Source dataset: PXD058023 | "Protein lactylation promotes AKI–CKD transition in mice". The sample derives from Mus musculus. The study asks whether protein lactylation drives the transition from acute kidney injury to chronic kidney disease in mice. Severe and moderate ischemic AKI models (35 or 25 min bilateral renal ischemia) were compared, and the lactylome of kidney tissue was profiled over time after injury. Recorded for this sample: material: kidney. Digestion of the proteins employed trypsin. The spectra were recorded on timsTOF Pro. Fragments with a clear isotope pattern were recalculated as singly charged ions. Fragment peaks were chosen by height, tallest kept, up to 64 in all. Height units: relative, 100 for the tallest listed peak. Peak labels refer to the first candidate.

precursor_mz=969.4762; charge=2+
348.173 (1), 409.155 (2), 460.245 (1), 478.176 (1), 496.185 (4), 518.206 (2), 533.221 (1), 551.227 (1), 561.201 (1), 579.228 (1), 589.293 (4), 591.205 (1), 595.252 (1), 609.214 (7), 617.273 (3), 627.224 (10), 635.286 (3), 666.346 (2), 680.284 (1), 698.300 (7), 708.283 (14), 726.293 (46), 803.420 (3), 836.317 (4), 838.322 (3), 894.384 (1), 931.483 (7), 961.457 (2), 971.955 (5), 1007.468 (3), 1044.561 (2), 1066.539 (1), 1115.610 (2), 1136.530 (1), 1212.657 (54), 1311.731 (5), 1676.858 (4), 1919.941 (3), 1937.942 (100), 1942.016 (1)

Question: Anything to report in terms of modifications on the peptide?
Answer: Yes. On the peptide: carbamidomethylation on C2 and hydroxyisobutyrylation on K11.

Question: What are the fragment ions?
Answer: 409.16: b(3), 460.25: y(4), 478.18: b(4)-18, 496.19: b(4), 589.29: y(5), 609.21: b(5)-18, 627.22: b(5), 698.30: a(6), 708.28: b(6)-18, 726.29: b(6), 803.42: y(6), 894.38: b(8), 931.48: y(7), 1007.47: b(9), 1044.56: y(8), 1115.61: y(9), 1212.66: y(10), 1311.73: y(11), 1676.86: y(14), 1937.94: precursor

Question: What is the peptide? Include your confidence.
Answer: TC[Carbamidomethyl]FSMVPALQK[hydroxyisobutyryl]ELDGR
Reliability: 90%

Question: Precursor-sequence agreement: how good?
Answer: The error is -0.4 ppm relative to the theoretical m/z of 969.4766.